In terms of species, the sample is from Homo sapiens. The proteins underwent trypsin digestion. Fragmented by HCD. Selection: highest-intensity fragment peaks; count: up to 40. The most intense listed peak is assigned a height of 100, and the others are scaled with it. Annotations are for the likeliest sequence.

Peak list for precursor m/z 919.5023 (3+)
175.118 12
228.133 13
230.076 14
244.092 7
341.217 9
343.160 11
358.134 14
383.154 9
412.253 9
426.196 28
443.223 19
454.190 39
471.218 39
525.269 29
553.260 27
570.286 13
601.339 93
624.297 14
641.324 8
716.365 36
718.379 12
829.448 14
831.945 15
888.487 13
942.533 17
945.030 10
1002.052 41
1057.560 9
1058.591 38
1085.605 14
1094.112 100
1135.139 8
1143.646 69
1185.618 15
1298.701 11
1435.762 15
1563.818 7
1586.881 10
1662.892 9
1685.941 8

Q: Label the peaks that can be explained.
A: 175.118 is y1 +R, 601.339 is y6, 716.365 is y7 +N(deam), 829.448 is y8 +L, 942.533 is y9 +I, 1057.560 is y10 +D, 1185.618 is y11 +Q, 1298.701 is y12 +I, 1435.762 is y13 +H, 718.379 is y13++, 1563.818 is y14 +Q, 1662.892 is y15 +V, 831.945 is y15++, 888.487 is y16++ +I, 945.030 is y17++ +L, 1002.052 is y18++ +N, 1058.591 is y19++ +I, 1094.112 is y20++ +A, 1143.646 is y21++ +V, 244.092 is b3 +GAD, 358.134 is b4 +N, 471.218 is b5 +L, 570.286 is b6 +V, 641.324 is b7 +A, 1085.605 is y20-NH3++, 1135.139 is y21-NH3++, 454.190 is b5-NH3, 553.260 is b6-NH3, 624.297 is b7-NH3, 443.223 is a5, 228.133 is internal NL, 230.076 is internal DN, 341.217 is internal INL, 343.160 is internal DNL, 412.253 is internal AINL

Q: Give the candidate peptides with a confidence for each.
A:
* GADNLVAINLIVQHIQDILN(deam)GGPSKR, probability 0.99